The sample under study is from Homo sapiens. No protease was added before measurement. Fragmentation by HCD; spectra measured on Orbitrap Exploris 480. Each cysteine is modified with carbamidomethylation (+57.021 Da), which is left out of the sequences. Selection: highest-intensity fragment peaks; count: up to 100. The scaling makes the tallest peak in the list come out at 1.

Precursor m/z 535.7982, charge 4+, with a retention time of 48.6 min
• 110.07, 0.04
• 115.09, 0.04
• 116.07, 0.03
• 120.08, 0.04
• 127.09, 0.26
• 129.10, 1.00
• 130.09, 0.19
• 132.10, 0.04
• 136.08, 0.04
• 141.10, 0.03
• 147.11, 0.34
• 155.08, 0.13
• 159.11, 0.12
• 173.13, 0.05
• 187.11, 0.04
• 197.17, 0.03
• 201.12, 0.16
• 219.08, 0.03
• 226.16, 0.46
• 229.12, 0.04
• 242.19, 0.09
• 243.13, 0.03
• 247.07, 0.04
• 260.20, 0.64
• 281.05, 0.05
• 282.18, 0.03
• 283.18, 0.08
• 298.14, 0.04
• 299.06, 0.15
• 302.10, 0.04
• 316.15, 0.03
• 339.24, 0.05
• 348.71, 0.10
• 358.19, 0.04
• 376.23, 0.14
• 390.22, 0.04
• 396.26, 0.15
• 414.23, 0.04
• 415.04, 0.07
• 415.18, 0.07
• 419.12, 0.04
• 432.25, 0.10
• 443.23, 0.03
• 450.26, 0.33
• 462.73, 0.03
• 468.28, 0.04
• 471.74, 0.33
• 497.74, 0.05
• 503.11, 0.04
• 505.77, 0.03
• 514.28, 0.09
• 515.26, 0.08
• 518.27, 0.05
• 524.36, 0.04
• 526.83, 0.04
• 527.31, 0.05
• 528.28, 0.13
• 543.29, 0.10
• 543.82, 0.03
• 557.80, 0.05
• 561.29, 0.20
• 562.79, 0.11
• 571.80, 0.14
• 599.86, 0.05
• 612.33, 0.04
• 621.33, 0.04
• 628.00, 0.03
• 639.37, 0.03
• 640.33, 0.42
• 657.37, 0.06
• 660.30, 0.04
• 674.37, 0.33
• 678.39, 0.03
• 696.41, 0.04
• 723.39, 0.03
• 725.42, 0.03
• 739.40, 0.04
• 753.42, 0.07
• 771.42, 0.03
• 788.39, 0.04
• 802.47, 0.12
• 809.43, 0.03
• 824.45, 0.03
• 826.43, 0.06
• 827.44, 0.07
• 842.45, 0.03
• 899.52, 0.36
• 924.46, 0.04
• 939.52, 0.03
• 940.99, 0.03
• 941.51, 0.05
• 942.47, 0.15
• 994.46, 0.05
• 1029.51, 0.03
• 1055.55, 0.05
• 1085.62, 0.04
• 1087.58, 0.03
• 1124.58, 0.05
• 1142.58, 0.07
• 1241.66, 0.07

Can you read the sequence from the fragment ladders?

The neutral mass calculated from the precursor m/z 535.7982 and charge 4+ is 2139.164 Da.

y ladder (C-terminus first), start = water + proton (19.018):
y1 147.11: +128.09 = K
y2 260.20: +113.09 = L/I
y4 432.25: +172.05 = a gap that may be D + G (this step gives no order)
y5 561.29: +129.04 = E
y6 674.37: +113.08 = L/I
y7 802.47: +128.10 = K
y8 899.52: +97.05 = P
y10 1085.62: +186.10 = a gap that may be S + V (this step gives no order)
From the last y ion to the intact peptide (MH+): 1054.55 = a stretch that the mass alone does not identify

b series, N-terminal end first, starting from the mass of a proton (1.007):
b2 155.08: +154.07 = a gap that may be G + P (this step gives no order)
b3 283.18: +128.10 = K
b4 396.26: +113.08 = L/I
b5 524.36: +128.10 = K
b7 696.41: +172.05 = a gap that may be D + G (this step gives no order)
b8 827.44: +131.03 = M
b9 942.47: +115.03 = D
b10 1055.55: +113.08 = L/I
b11 1142.58: +87.03 = S
b12 1241.66: +99.08 = V

Reading, N- to C-terminus: {154.07}KLK{172.05}MDLSVPKLE{172.05}LK (unresolved stretches are given as masses). Any L could be I.

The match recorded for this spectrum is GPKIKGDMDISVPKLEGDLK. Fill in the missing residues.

GP accounts for the 154.07 gap (calc. 154.074).
GD accounts for the 172.05 gap (calc. 172.048).
GD accounts for the 172.05 gap (calc. 172.048).
The whole peptide comes to 2139.161 Da, against 2139.164 measured.

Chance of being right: 99%
Peak labels: 147.11 is y1+, 260.20 is y2+, 432.25 is y4+, 561.29 is y5+, 674.37 is y6+, 802.47 is y7+, 899.52 is y8+, 450.26 is y8++, 1085.62 is y10+, 599.86 is y11++, 657.37 is y12++, 155.08 is b2+, 283.18 is b3+, 396.26 is b4+, 524.36 is b5+, 696.41 is b7+, 348.71 is b7++, 827.44 is b8+, 414.23 is b8++, 942.47 is b9+, 471.74 is b9++, 1055.55 is b10+, 528.28 is b10++, 1142.58 is b11+, 571.80 is b11++, 1241.66 is b12+, 940.99 is b18++, 129.10 is y1-H2O+, 130.09 is y1-NH3+, 242.19 is y2-H2O+, 282.18 is b6-H2O++, 678.39 is b7-H2O+, 809.43 is b8-H2O+, 924.46 is b9-H2O+, 462.73 is b9-H2O++, 1124.58 is b11-H2O+, 562.79 is b11-H2O++, 612.33 is b12-H2O++, 127.09 is a2+, 159.11 is int(SV-CO), 173.13 is int(IS-CO), 187.11 is int(SV), 201.12 is int(IS), 219.08 is int(DM-CO), 226.16 is int(PK), 229.12 is int(DI), 243.13 is int(LE), 247.07 is int(DM), 298.14 is int(DIS-H2O), 302.10 is int(EGD), 316.15 is int(DIS), 339.24 is int(PKI), 415.18 is int(LEGD), 419.12 is int(GDMD), 468.28 is int(PKLE), 640.33 is int(PKLEGD)